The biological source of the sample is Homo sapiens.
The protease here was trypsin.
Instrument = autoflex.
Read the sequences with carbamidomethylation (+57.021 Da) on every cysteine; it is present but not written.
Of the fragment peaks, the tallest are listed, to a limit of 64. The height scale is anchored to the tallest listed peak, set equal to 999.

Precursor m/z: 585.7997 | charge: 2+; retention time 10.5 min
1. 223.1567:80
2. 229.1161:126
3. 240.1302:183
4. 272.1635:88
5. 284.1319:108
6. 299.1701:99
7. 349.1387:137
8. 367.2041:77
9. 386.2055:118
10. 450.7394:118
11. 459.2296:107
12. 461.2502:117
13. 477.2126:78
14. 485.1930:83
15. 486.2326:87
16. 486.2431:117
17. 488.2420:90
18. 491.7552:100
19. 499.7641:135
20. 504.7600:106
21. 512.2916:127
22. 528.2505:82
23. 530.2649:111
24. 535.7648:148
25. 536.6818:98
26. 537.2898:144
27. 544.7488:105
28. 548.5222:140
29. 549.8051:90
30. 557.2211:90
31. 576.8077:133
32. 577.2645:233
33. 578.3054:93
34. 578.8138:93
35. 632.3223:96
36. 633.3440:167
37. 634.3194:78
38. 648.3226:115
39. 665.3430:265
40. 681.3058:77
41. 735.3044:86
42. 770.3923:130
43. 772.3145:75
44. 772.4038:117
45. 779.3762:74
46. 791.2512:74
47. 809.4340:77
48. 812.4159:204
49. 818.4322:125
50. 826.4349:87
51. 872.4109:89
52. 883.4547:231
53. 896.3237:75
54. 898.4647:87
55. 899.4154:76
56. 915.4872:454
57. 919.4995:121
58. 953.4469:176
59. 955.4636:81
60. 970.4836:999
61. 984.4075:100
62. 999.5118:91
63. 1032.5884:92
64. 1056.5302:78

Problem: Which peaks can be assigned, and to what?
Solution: y(4) 537.2898; y(5) +Q 665.3430; y(6) +F 812.4159; y(7) +A 883.4547; y(8) +S 970.4836; b(6) 634.3194; y(5)-NH3 648.3226

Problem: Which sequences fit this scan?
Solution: TVSAFQQHPR, firm

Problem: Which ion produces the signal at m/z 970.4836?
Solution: Ion y(8) is the peak at m/z 970.4836: the last 8 residues (SAFQQHPR), charge 1+.